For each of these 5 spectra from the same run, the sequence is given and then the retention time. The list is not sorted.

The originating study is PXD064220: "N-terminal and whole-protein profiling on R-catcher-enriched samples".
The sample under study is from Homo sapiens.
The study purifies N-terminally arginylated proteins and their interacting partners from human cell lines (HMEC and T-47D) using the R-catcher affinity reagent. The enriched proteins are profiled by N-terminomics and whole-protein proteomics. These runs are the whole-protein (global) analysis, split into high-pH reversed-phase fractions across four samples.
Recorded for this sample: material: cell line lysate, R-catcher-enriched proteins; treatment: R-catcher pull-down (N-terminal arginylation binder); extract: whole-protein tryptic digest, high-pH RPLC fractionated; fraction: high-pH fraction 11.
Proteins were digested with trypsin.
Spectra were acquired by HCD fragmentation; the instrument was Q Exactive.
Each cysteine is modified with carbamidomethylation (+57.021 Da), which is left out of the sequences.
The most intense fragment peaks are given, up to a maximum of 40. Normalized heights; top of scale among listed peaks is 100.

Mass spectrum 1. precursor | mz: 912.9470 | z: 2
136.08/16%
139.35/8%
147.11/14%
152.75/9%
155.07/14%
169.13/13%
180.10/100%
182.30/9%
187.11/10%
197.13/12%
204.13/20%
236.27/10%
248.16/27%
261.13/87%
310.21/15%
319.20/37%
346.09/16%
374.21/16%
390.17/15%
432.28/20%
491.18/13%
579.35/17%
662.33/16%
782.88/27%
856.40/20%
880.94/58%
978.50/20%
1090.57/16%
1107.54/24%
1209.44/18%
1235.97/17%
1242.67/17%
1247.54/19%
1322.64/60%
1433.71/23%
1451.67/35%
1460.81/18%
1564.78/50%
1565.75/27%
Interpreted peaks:
m/z 147.11: y1 +K
m/z 248.16: y2 +T
m/z 319.20: y3 +A
m/z 432.28: y4 +L
m/z 579.35: y5 +F
m/z 978.50: y8 +FDH
m/z 1107.54: y9 +E
m/z 1322.64: y11 +SQ
m/z 1451.67: y12 +E
m/z 1564.78: y13 +L
m/z 782.88: y13 2+
m/z 856.40: y14 2+ +M[Oxidation]
m/z 261.13: b2 +LM[Oxidation]
m/z 374.21: b3 +L
m/z 197.13: b2-CH4SO
m/z 310.21: b3-CH4SO
m/z 880.94: prec-CH4SO 2+
m/z 390.17: int M[Oxidation]LE
Matches:
1) LM[Oxidation]LESQEFDHFLATK | very high
RT (min): 99.8

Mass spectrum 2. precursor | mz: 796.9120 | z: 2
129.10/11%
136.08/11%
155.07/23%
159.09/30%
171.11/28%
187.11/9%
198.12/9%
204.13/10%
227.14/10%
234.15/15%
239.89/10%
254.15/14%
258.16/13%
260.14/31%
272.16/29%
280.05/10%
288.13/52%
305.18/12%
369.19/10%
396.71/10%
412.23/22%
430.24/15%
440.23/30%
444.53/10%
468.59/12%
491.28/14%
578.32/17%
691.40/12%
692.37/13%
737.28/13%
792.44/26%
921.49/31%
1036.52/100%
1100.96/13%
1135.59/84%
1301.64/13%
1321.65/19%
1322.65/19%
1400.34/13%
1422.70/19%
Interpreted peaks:
m/z 234.15: y2 +SK
m/z 305.18: y3 +A
m/z 491.28: y5 +SV
m/z 578.32: y6 +S
m/z 691.40: y7 +L
m/z 792.44: y8 +T
m/z 921.49: y9 +E
m/z 1036.52: y10 +D
m/z 1135.59: y11 +V
m/z 1321.65: y12 +W
m/z 1422.70: y13 +T
m/z 171.11: b2 +VA
m/z 272.16: b3 +T
m/z 129.10: y1-H2O
m/z 254.15: b3-H2O
m/z 440.23: b4-H2O
m/z 187.11: int SV
m/z 260.14: int TW-CO
m/z 288.13: int TW
m/z 159.09: immonium W
m/z 1322.65: y12 M+1
Matches:
1) VATWVDETLSSVASK | very high
RT (min): 104.5

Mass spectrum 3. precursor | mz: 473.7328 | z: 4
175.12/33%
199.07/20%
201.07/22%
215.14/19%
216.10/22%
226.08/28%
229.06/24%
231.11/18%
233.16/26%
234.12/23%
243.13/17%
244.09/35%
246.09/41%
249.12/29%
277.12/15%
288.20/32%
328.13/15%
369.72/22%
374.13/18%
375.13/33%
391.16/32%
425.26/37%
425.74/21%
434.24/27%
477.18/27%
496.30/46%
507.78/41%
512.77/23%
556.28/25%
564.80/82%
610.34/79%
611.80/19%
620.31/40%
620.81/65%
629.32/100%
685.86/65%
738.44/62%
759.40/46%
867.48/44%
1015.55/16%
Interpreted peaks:
m/z 175.12: y1 +R
m/z 288.20: y2 +L
m/z 425.26: y3 +H
m/z 496.30: y4 +A
m/z 610.34: y5 +N
m/z 738.44: y6 +K
m/z 369.72: y6 2+
m/z 867.48: y7 +E
m/z 434.24: y7 2+
m/z 507.78: y8 2+ +F
m/z 564.80: y9 2+ +N
m/z 629.32: y10 2+ +E
m/z 685.86: y11 2+ +L
m/z 759.40: y12 2+ +F
m/z 246.09: b2 +MN
m/z 375.13: b3 +E
m/z 556.28: y9-NH3 2+
m/z 620.31: y10-H2O 2+
m/z 620.81: y10-NH3 2+
m/z 229.06: b2-NH3
m/z 215.14: int LE-CO
m/z 216.10: int NE-CO
m/z 226.08: int NE-H2O
m/z 243.13: int LE
m/z 244.09: int NE
m/z 249.12: int EF-CO
m/z 277.12: int EF
m/z 391.16: int NEF
Matches:
1) MNEFLENFEKNAHLR | very high
RT (min): 94.7

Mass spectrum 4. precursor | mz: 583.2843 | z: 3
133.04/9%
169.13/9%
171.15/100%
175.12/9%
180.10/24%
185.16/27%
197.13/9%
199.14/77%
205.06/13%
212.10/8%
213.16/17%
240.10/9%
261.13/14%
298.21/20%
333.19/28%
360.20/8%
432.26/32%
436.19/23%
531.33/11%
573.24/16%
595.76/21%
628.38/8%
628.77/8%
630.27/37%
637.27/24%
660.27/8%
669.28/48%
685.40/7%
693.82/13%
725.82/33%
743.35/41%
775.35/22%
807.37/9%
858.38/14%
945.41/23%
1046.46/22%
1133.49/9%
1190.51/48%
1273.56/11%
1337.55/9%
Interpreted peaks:
m/z 436.19: y3 +CEK
m/z 573.24: y4 +H
m/z 630.27: y5 +G
m/z 743.35: y6 +L
m/z 858.38: y7 +D
m/z 945.41: y8 +S
m/z 1046.46: y9 +T
m/z 1133.49: y10 +S
m/z 1190.51: y11 +G
m/z 595.76: y11 2+
m/z 1337.55: y12 +M[Oxidation]
m/z 669.28: y12 2+
m/z 725.82: y13 2+ +L
m/z 775.35: y14 2+ +V
m/z 199.14: b2 +VV
m/z 298.21: b3 +V
m/z 637.27: y12-CH4SO 2+
m/z 660.27: y12-H2O 2+
m/z 693.82: y13-CH4SO 2+
m/z 171.15: a2
m/z 185.16: int VL-CO
m/z 205.06: int M[Oxidation]G
m/z 213.16: int VL
m/z 261.13: int LM[Oxidation]
m/z 360.20: int VLM[Oxidation]
m/z 133.04: immonium C(cam)
Matches:
1) VVVLM[Oxidation]GSTSDLGHCEK | very high
RT (min): 73.0

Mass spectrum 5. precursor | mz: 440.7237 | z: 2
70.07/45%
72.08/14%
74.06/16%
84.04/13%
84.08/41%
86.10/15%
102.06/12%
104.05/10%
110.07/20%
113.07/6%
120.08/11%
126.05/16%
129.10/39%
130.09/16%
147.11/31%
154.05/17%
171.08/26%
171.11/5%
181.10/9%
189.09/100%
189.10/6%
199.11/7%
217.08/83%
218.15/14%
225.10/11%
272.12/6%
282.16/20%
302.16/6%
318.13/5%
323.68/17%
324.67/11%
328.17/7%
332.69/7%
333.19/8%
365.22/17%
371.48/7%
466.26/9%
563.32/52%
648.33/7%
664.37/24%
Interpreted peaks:
m/z 147.11: y1 +K
m/z 218.15: y2 +A
m/z 365.22: y3 +F
m/z 466.26: y4 +T
m/z 563.32: y5 +P
m/z 282.16: y5 2+
m/z 664.37: y6 +T
m/z 332.69: y6 2+
m/z 217.08: b2 +SE
m/z 318.13: b3 +T
m/z 129.10: y1-H2O
m/z 130.09: y1-NH3
m/z 323.68: y6-H2O 2+
m/z 189.09: a2
m/z 171.11: int TP-CO
m/z 181.10: int TP-H2O
m/z 199.11: int TP
m/z 70.07: immonium P
m/z 74.06: immonium T
m/z 84.04: immonium E-H2O
m/z 84.08: immonium K-NH3
m/z 102.06: immonium E
m/z 120.08: immonium F
Matches:
1) SETPTFAK | very high
RT (min): 61.9